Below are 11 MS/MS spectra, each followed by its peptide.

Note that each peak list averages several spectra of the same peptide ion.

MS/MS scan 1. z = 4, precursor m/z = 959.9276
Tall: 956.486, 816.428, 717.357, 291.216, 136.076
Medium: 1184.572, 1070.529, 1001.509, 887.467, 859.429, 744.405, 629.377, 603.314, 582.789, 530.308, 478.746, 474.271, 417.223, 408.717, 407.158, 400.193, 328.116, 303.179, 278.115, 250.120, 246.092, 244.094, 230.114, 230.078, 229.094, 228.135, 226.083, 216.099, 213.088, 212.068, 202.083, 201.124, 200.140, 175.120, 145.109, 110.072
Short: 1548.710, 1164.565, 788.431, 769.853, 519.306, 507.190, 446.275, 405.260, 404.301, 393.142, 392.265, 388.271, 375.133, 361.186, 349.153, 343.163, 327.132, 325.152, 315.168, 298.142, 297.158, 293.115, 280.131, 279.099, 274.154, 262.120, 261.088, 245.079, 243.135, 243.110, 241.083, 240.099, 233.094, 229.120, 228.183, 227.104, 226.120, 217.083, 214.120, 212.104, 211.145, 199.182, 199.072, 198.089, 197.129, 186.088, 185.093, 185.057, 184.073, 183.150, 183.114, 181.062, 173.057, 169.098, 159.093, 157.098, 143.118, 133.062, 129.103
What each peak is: 175.120 [y1]; 303.179 [y2]; 417.223 [y3]; 530.308 [y4]; 629.377 [y5]; 744.405 [y6]; 859.429 [y7]; 956.486 [y8]; 478.746 [y8²⁺]; 1070.529 [y9]; 1184.572 [y10]; 1548.710 [y13]; 274.154 [b1]; 361.186 [b2]; 474.271 [b3]; 603.314 [b4]; 717.357 [b5]; 816.428 [b6]; 887.467 [b7]; 1001.509 [b8]; 1164.565 [b9]; 400.193 [y3-NH3]; 446.275 [a3]; 788.431 [a6]; 183.114 [int SL-H2O]; 184.073 [int SN-H2O]; 185.093 [int PD-CO]; 186.088 [int AN]; 200.140 [int NI-CO]; 201.124 [int SL]; 202.083 [int SN]; 212.104 [int NP]; 213.088 [int PD]; 214.120 [int NV]; 216.099 [int EN-CO]; 226.083 [int EN-H2O]; 228.135 [int NI]; 229.094 [int NN]; 230.078 [int DN]; 243.110 [int NQ]; 243.135 [int LE]; 244.094 [int EN]; 246.092 [int NM]; 250.120 [int NY-CO]; 278.115 [int NY]; 279.099 [int YD]; 293.115 [int YE]; 297.158 [int NIS-H2O]; 315.168 [int NIS]; 325.152 [int ENV-H2O]; 327.132 [int NPD]; 328.116 [int PDD]; 343.163 [int ENV]; 349.153 [int ANY]; 375.133 [int ENM]; 393.142 [int NYD]; 407.158 [int NYE]; 507.190 [int NYDN]; 136.076 [imm. Y]; 145.109 [tag ion]
Sequences that fit:
- [+144.1021]-ESLENVANYENMMNYDNISNYNNPDDVINQR: 99%

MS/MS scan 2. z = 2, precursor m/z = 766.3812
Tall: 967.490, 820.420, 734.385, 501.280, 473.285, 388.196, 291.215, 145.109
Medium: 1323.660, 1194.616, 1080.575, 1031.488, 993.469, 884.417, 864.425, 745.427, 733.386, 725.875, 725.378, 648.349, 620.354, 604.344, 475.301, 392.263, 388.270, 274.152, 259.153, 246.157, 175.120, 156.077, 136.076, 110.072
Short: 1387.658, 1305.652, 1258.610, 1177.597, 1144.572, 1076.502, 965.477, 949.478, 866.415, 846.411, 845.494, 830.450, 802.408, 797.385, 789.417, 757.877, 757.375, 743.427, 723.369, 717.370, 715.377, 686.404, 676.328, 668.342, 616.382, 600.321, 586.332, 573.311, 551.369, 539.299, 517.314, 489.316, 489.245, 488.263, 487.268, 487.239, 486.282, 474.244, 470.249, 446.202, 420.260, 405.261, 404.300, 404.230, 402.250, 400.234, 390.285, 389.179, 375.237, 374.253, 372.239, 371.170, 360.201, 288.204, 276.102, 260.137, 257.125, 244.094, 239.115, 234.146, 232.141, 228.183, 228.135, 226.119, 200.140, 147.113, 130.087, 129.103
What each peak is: 291.215 [y1]; 392.263 [y2]; 539.299 [y3]; 668.342 [y4]; 797.385 [y5]; 884.417 [y6]; 1031.488 [y7]; 1144.572 [y8]; 1258.610 [y9]; 274.152 [b1]; 388.196 [b2]; 501.280 [b3]; 648.349 [b4]; 864.425 [b6]; 993.469 [b7]; 374.253 [y2-H2O]; 375.237 [y2-NH3]; 475.301 [y3-CH4SO]; 604.344 [y4-CH4SO]; 733.386 [y5-CH4SO]; 820.420 [y6-CH4SO]; 866.415 [y6-H2O]; 967.490 [y7-CH4SO]; 1080.575 [y8-CH4SO]; 1194.616 [y9-CH4SO]; 371.170 [b2-NH3]; 717.370 [b5-H2O]; 846.411 [b6-H2O]; 1076.502 [b8-CH4SO]; 246.157 [a1]; 360.201 [a2]; 473.285 [a3]; 620.354 [a4]; 965.477 [a7]; 734.385 [precursor-CH4SO²⁺]; 757.375 [precursor-H2O²⁺]; 757.877 [precursor-NH3²⁺]; 200.140 [int NL-CO]; 228.135 [int NL]; 145.109 [tag ion]
Sequences that fit:
- [+144.1021]-ENLFSEEM[+15.9949]TK[+144.1021]: 99%

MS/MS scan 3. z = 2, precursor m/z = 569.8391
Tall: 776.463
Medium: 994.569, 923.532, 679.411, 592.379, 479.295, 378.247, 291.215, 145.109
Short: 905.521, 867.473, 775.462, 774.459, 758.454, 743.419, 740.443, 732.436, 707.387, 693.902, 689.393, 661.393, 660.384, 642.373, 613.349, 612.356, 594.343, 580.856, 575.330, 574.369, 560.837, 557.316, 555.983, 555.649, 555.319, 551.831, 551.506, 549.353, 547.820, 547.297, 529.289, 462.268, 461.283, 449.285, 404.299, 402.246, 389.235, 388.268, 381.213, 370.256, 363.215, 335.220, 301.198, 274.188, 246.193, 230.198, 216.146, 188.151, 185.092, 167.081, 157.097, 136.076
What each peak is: 291.215 [y1]; 378.247 [y2]; 479.295 [y3]; 592.379 [y4]; 679.411 [y5]; 776.463 [y6]; 923.532 [y7]; 462.268 [y7²⁺]; 216.146 [b1]; 363.215 [b2]; 547.297 [b4]; 660.384 [b5]; 274.188 [y1-NH3]; 461.283 [y3-H2O]; 574.369 [y4-H2O]; 758.454 [y6-H2O]; 905.521 [y7-H2O]; 529.289 [b4-H2O]; 642.373 [b5-H2O]; 743.419 [b6-H2O]; 188.151 [a1]; 335.220 [a2]; 560.837 [precursor-H2O²⁺]; 157.097 [int PS-CO]; 167.081 [int PS-H2O]; 185.092 [int PS]; 145.109 [tag ion]
Sequences that fit:
- [+144.1021]-AFPSLTSK[+144.1021]: 99%

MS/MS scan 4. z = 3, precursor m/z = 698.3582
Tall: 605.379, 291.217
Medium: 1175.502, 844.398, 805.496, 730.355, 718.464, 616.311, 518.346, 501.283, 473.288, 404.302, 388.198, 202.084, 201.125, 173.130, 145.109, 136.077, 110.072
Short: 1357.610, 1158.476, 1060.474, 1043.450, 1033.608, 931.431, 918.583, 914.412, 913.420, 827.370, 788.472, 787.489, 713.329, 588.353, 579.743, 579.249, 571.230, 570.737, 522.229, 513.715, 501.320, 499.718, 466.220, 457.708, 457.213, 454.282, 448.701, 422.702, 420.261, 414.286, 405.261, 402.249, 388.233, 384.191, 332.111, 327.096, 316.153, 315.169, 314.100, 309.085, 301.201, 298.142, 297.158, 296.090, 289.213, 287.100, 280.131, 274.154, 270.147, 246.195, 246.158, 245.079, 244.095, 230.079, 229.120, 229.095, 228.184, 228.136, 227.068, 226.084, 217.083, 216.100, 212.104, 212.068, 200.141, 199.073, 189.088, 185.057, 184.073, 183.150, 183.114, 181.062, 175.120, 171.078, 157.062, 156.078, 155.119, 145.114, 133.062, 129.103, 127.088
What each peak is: 291.217 [y1]; 404.302 [y2]; 518.346 [y3]; 605.379 [y4]; 718.464 [y5]; 805.496 [y6]; 918.583 [y7]; 1033.608 [y8]; 274.154 [b1]; 388.198 [b2]; 501.283 [b3]; 616.311 [b4]; 730.355 [b5]; 844.398 [b6]; 931.431 [b7]; 1060.474 [b8]; 1175.502 [b9]; 501.320 [y3-NH3]; 588.353 [y4-NH3]; 787.489 [y6-H2O]; 788.472 [y6-NH3]; 713.329 [b5-NH3]; 827.370 [b6-NH3]; 913.420 [b7-H2O]; 914.412 [b7-NH3]; 1043.450 [b8-NH3]; 1158.476 [b9-NH3]; 1357.610 [b11-H2O]; 246.158 [a1]; 473.288 [a3]; 173.130 [int IS-CO]; 183.114 [int IS-H2O]; 184.073 [int NS-H2O]; 189.088 [int SE-CO]; 199.073 [int SE-H2O]; 200.141 [int NL-CO]; 201.125 [int IS]; 202.084 [int NS]; 217.083 [int SE]; 227.068 [int ED-H2O]; 228.136 [int NL]; 229.095 [int NN]; 229.120 [int LD]; 230.079 [int DN]; 245.079 [int ED]; 297.158 [int LSN-H2O]; 298.142 [int DIS-H2O]; 314.100 [int SED-H2O]; 315.169 [int LSN]; 316.153 [int DIS]; 332.111 [int SED]; 457.213 [int NLDN]; 145.109 [tag ion]
Sequences that fit:
- [+144.1021]-ENLDNNSEDISLSNIK[+144.1021]: 99%

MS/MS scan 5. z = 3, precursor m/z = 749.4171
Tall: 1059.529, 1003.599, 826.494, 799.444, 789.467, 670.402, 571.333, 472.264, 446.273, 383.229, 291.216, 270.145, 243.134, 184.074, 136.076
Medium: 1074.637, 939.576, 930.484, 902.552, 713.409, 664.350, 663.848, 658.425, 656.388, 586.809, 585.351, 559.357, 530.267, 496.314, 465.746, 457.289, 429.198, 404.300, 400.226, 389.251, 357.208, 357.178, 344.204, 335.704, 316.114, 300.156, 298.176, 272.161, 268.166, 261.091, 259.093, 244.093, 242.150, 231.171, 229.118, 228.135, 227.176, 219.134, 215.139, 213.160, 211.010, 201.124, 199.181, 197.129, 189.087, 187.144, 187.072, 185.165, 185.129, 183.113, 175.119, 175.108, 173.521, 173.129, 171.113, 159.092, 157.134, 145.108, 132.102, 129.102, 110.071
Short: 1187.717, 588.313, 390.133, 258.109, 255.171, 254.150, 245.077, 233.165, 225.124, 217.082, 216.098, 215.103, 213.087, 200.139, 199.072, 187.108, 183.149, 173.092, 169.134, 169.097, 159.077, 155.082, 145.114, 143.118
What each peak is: 175.119 [y1]; 389.251 [y3]; 446.273 [y4]; 559.357 [y5]; 658.425 [y6]; 789.467 [y7]; 902.552 [y8]; 1003.599 [y9]; 1074.637 [y10]; 1187.717 [y11]; 472.264 [b4]; 571.333 [b5]; 670.402 [b6]; 799.444 [b7]; 930.484 [b8]; 1059.529 [b9]; 242.150 [int AAV]; 254.150 [int IGT-H2O]; 272.161 [int IGT]; 344.204 [int LMV]; 390.133 [int EME]; 457.289 [int LMVI]; 145.108 [tag ion]
Sequences that fit:
- [+144.1021]-ANAAVVEMELATLMVIGTLR: 99%

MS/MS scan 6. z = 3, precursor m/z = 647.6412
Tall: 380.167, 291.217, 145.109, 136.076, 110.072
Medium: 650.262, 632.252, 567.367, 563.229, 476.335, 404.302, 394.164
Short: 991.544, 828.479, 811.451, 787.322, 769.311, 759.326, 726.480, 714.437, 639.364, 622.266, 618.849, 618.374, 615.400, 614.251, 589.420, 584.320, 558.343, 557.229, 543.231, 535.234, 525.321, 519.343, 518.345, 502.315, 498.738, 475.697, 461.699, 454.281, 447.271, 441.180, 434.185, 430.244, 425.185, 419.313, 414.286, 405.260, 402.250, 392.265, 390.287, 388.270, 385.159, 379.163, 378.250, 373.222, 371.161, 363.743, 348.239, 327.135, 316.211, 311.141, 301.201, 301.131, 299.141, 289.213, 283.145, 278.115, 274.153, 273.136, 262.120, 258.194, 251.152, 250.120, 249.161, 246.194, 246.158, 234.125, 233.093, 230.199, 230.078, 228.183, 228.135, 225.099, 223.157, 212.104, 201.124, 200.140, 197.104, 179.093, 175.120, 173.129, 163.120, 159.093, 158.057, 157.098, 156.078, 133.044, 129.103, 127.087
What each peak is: 291.217 [y1]; 404.302 [y2]; 567.367 [y3]; 714.437 [y4]; 828.479 [y5]; 991.544 [y6]; 274.153 [b1]; 434.185 [b2]; 563.229 [b3]; 650.262 [b4]; 787.322 [b5]; 394.164 [b5²⁺]; 475.697 [b6²⁺]; 557.229 [b7²⁺]; 614.251 [b8²⁺]; 769.311 [b10²⁺]; 811.451 [y5-NH3]; 632.252 [b4-H2O]; 385.159 [b5-H2O²⁺]; 246.158 [a1]; 535.234 [a3]; 622.266 [a4]; 759.326 [a5]; 197.104 [int SH-CO]; 225.099 [int SH]; 234.125 [int NF-CO]; 250.120 [int YN-CO]; 262.120 [int NF]; 273.136 [int HY-CO]; 278.115 [int YN]; 283.145 [int FY-CO]; 299.141 [int YY-CO]; 301.131 [int HY]; 311.141 [int FY]; 327.135 [int YY]; 425.185 [int YNF]; 441.180 [int YYN]; 110.072 [imm. H]; 133.044 [imm. C(cam)]; 136.076 [imm. Y]; 145.109 [tag ion]
Sequences that fit:
- [+144.1021]-EC[+57.0215]ESHYYNFYLK[+144.1021]: 99%

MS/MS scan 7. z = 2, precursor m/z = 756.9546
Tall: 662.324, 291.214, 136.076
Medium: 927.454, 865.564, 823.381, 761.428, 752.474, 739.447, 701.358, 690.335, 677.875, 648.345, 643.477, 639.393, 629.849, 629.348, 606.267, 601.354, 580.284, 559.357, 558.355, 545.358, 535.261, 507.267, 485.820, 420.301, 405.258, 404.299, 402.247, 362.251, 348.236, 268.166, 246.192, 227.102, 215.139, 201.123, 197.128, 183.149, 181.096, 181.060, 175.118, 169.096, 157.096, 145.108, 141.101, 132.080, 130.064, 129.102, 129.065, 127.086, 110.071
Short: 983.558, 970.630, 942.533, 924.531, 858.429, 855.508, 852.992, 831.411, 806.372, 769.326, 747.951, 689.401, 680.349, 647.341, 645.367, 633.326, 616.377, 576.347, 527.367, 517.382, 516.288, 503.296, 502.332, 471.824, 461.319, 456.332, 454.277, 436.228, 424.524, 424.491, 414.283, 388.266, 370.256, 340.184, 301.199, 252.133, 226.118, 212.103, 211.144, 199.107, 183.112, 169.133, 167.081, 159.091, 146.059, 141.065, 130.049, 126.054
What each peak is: 175.118 [y1]; 502.332 [y4]; 639.393 [y5]; 752.474 [y6]; 865.564 [y7]; 535.261 [b4]; 648.345 [b5]; 761.428 [b6]; 507.267 [a4]; 747.951 [precursor-H2O²⁺]; 110.071 [imm. H]; 145.108 [tag ion]
Sequences that fit:
- [+144.1021]-EGGFLLLHTLLR: 90%

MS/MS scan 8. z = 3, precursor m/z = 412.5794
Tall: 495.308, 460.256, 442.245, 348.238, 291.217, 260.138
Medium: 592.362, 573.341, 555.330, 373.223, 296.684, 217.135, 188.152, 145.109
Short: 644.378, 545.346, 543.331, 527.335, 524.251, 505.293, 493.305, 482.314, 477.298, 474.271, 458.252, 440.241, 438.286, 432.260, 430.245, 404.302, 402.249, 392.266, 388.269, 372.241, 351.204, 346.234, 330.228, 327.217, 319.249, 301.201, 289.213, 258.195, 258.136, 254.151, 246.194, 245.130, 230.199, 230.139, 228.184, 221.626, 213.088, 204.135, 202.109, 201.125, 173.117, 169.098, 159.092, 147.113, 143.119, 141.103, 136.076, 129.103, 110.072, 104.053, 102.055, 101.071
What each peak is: 291.217 [y1]; 348.238 [y2]; 495.308 [y3]; 592.362 [y4]; 296.684 [y4²⁺]; 432.260 [y7²⁺]; 260.138 [b1]; 373.223 [b2]; 460.256 [b3]; 573.341 [b4]; 644.378 [b5]; 330.228 [y2-H2O]; 477.298 [y3-H2O]; 442.245 [b3-H2O]; 555.330 [b4-H2O]; 545.346 [a4]; 141.103 [int AP-CO]; 169.098 [int AP]; 201.125 [int IS]; 217.135 [int PF-CO]; 245.130 [int PF]; 145.109 [tag ion]
Sequences that fit:
- [+144.1021]-DISLAPFGK[+144.1021]: 99%

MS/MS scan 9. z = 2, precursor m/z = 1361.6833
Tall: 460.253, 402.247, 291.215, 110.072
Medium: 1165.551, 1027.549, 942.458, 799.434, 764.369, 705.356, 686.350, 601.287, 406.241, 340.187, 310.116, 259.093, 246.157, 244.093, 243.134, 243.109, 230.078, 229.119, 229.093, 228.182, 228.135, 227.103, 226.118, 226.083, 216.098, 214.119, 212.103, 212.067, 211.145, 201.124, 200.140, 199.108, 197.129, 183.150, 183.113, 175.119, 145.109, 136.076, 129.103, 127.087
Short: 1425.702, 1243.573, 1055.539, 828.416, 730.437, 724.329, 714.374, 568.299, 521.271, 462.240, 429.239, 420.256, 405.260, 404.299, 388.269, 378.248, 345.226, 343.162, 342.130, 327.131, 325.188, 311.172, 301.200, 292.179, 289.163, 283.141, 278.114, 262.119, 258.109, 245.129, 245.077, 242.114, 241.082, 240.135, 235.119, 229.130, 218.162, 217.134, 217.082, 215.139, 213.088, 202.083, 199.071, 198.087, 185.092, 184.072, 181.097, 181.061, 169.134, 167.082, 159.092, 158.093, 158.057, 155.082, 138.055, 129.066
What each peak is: 175.119 [y1]; 289.163 [y2]; 402.247 [y3]; 705.356 [y6]; 1165.551 [y10]; 1425.702 [y12]; 292.179 [b1]; 429.239 [b2]; 601.287 [b4]; 714.374 [b5]; 828.416 [b6]; 942.458 [b7]; 1055.539 [b8]; 158.093 [y1-NH3]; 1027.549 [a8]; 310.116 [int HGD]; 343.162 [int DLN]; 110.072 [imm. H]; 145.109 [tag ion]
Sequences that fit:
- [+144.1021]-FHGDLNNILEFIPFSESTDLNR: 99%

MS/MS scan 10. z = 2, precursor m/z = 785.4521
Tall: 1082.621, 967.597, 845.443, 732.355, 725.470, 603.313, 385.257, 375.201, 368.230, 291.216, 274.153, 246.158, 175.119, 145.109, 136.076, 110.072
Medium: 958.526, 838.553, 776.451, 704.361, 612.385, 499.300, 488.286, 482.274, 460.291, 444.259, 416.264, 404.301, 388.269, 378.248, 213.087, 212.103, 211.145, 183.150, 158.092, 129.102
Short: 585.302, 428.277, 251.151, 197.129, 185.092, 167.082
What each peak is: 175.119 [y1]; 385.257 [y3]; 499.300 [y4]; 612.385 [y5]; 725.470 [y6]; 838.553 [y7]; 967.597 [y8]; 1082.621 [y9]; 274.153 [b1]; 375.201 [b2]; 488.286 [b3]; 603.313 [b4]; 732.355 [b5]; 845.443 [b6]; 958.526 [b7]; 158.092 [y1-NH3]; 368.230 [y3-NH3]; 482.274 [y4-NH3]; 585.302 [b4-H2O]; 246.158 [a1]; 460.291 [a3]; 704.361 [a5]; 776.451 [precursor-H2O²⁺]; 183.150 [int PL-CO]; 211.145 [int PL]; 212.103 [int NP]; 145.109 [tag ion]
Sequences that fit:
- [+144.1021]-ETIDEIIINPLR: 99%

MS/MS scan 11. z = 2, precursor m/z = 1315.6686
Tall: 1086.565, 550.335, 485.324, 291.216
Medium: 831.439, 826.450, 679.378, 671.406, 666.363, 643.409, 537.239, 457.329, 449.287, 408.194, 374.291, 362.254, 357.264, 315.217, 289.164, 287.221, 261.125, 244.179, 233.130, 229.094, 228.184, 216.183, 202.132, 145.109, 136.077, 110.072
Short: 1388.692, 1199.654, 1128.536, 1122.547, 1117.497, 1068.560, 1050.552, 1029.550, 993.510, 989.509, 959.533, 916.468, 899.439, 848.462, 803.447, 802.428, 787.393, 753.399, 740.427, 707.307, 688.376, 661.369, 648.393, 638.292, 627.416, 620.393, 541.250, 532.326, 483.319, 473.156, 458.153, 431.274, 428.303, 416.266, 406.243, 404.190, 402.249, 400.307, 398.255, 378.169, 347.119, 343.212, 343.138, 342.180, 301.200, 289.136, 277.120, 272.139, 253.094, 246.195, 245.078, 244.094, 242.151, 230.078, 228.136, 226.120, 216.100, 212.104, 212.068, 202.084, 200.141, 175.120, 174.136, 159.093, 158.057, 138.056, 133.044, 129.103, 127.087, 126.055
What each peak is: 291.216 [y1]; 406.243 [y2]; 666.363 [y4]; 753.399 [y5]; 1128.536 [y9]; 202.132 [b1]; 315.217 [b2]; 416.266 [b3]; 688.376 [b6]; 802.428 [b7]; 916.468 [b8]; 1029.550 [b9]; 398.255 [b3-H2O]; 899.439 [b8-NH3]; 174.136 [a1]; 287.221 [a2]; 342.180 [int NNI]; 343.138 [int NNN]; 136.077 [imm. Y]; 145.109 [tag ion]
Sequences that fit:
- [+144.1021]-GITTGNNNIFNLVSSSNSPYDK[+144.1021]: 99%

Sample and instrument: Sample from Plasmodium falciparum. Peptide fragmentation: HCD.